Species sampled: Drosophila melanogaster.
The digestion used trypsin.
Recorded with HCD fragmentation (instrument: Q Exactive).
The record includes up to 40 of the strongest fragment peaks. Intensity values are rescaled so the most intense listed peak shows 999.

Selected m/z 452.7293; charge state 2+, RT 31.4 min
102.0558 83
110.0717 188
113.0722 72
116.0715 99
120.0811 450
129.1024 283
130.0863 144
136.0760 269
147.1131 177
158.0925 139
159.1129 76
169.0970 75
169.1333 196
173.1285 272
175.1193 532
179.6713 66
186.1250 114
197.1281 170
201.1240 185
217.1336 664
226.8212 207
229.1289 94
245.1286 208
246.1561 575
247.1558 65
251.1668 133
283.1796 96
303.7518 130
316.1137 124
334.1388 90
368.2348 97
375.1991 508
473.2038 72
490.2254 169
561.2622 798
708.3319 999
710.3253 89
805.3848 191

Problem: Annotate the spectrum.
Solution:
* 102.06 = imm. E
* 120.08 = imm. F
* 158.09 = y1-NH3
* 169.13 = a2
* 175.12 = y1
* 197.13 = b2
* 217.13 = internal-PF-CO
* 229.13 = y2-NH3
* 245.13 = internal-PF
* 246.16 = y2
* 316.11 = internal-ADE
* 334.14 = internal-FAD
* 375.20 = y3
* 473.20 = y4-NH3
* 490.23 = y4
* 561.26 = y5
* 708.33 = y6
* 805.38 = y7

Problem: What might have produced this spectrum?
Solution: VPFADEAR
Assignment confidence: 0.99
Other possibilities: none found